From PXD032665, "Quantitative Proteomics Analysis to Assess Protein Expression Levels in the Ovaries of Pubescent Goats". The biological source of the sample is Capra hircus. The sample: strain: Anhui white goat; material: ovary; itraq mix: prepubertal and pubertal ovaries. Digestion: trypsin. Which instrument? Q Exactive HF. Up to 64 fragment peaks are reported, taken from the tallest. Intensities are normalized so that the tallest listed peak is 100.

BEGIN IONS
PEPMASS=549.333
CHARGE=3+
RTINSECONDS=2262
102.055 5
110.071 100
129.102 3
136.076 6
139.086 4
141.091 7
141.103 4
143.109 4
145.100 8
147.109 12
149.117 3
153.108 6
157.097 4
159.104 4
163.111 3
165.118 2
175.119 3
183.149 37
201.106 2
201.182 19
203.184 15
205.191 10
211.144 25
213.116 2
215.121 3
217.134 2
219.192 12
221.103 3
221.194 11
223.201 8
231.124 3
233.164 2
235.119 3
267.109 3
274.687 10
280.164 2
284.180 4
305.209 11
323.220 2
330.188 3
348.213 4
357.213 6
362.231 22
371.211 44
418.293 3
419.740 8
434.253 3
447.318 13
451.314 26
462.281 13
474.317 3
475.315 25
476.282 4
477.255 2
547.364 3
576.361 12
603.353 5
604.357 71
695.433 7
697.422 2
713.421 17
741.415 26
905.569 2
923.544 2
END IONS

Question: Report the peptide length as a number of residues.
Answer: Residues: 9.

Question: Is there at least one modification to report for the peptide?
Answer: Yes. To report: an iTRAQ 8-plex tag on the N-terminus and an iTRAQ 8-plex tag on K9.

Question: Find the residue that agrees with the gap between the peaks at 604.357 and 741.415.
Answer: Observed 137.058, residue mass 137.059, matched to histidine (H).

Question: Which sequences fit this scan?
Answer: (itraq8)-GLEHPLFPK(itraq8)
Assignment confidence: secure, 99%

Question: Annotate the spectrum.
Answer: y1 451.314, y2^2 274.687, y3 695.433, y5 905.569, y6^3 348.213, b1 362.231, b2 475.315, b3 604.357, b4 741.415, b4^2 371.211, b5^2 419.740, b6^2 476.282, a2 447.318, a3 576.361, a4 713.421, PL-CO internal 183.149, PL internal 211.144, HP internal 235.119, EH internal 267.109, Imm-E 102.055, Imm-H 110.071, intact tag 305.209